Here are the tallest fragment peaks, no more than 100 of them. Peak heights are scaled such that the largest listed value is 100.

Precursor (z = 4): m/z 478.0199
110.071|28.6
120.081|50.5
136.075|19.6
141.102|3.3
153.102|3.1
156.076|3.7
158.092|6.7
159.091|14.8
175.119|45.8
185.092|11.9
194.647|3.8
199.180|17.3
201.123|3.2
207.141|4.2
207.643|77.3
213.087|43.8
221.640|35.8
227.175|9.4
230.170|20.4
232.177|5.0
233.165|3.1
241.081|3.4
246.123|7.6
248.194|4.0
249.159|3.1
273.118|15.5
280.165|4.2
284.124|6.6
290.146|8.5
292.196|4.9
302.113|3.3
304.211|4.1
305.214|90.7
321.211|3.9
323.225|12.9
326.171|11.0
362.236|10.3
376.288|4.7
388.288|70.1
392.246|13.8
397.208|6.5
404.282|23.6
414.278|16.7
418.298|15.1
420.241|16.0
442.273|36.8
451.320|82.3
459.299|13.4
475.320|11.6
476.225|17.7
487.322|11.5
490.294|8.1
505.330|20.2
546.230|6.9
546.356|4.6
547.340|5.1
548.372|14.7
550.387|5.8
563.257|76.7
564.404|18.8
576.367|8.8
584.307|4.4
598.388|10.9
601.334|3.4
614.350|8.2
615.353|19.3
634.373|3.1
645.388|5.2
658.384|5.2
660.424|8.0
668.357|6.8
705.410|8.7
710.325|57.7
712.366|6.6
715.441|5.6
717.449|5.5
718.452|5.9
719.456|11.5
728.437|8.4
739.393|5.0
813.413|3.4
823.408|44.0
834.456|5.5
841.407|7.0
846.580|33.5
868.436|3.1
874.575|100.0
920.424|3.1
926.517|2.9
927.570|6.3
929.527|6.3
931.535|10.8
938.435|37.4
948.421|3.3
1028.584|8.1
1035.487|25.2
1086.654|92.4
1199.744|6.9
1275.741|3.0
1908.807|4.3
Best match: (tmtpro)-HK(tmtpro)PDLFSWDR
Confidence in the match: very strong
Could also be: nothing close
Modifications: a TMTpro tag on the N-terminus and a TMTpro tag on K2 | Elemental formula: C76[13C]14H135N19[15N]4O22 | Share of listed intensity explained: 54% | Bond coverage: 9 of 9 | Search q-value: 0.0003 | Order not shown by the fragments: none
Peak identities: 110.071 is H immonium; 120.081 is F immonium; 158.092 is y1-17; 159.091 is W immonium; 175.119 is y1; 185.092 is internal PD-28; 213.087 is internal PD; 221.640 is b1^2; 273.118 is y2-17; 290.146 is y2; 292.196 is b2^3; 302.113 is internal WD; 305.214 is tag ion; 326.171 is internal PDL; 414.278 is a1; 442.273 is b1; 476.225 is y3; 546.230 is y4-17; 563.257 is y4; 645.388 is internal K(tmtpro)PD; 710.325 is y5; 823.408 is y6; 846.580 is a2; 874.575 is b2; 920.424 is y7-18; 938.435 is y7; 1035.487 is y8; 1086.654 is b4; 1199.744 is b5

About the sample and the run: The analysed material came from Mus musculus. Sample details: material: chondrocytes; extract: total protein (unenriched); fraction: 02. Digestion enzyme: trypsin. MS/MS acquired on Orbitrap Fusion Lumos.